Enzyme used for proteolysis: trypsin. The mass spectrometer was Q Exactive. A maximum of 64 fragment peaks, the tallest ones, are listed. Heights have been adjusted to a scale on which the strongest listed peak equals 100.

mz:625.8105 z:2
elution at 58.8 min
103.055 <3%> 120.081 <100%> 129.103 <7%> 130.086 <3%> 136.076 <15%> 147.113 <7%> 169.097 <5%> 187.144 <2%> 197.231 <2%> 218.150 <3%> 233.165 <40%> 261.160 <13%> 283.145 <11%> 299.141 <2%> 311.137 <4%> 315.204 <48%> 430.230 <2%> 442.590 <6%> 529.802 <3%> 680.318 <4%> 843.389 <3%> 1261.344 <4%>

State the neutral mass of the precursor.
M = (m/z − 1.00728) × 2 = 1249.606 Da.

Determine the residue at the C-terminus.
K (lysine).

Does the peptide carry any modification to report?
No modifications to list.

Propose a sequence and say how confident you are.
FLFYYSDPAK (prob. 99%)

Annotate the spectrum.
120.08 imm F, 315.20 y3, 233.17 a2, 136.08 imm Y, 261.16 b2, 283.15 FY-CO internal, 129.10 y1-H2O, 147.11 y1, 169.10 PA internal, 311.14 FY internal, 130.09 y1-NH3, 218.15 y2, 843.39 y7, 430.23 y4

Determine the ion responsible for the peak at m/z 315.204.
The identity of the m/z 315.204 peak is y3: the last 3 residues (PAK), charge 1+.